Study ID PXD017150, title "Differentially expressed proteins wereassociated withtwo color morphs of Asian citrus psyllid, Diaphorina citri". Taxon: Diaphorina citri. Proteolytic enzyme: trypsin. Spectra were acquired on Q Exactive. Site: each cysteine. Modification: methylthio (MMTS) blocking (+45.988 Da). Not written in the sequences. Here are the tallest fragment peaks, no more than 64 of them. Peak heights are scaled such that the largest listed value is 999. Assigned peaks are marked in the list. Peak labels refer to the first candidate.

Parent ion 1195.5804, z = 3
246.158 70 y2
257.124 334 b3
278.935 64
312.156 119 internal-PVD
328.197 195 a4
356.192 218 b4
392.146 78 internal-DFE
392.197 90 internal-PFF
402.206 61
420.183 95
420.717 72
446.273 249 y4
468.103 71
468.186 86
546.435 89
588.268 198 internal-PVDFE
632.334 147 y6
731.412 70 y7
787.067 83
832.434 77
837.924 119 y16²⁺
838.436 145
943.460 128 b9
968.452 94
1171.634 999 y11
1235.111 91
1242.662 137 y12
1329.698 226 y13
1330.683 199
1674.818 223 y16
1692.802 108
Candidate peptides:
1. AANVPVDFEPFFFSEVNPTM[Oxidation]SAPLETVADSIAR (90%)
Monoisotopic mass: 3583.7181 Da
Precursor error: +0.4 ppm
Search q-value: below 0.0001
Protein: Isocitrate dehydrogenase [NAD] subunit, mitochondrial (LOC103514456, A0A1S3DA33)
Protein positions: 68-100
Neutral mass: 3583.719 Da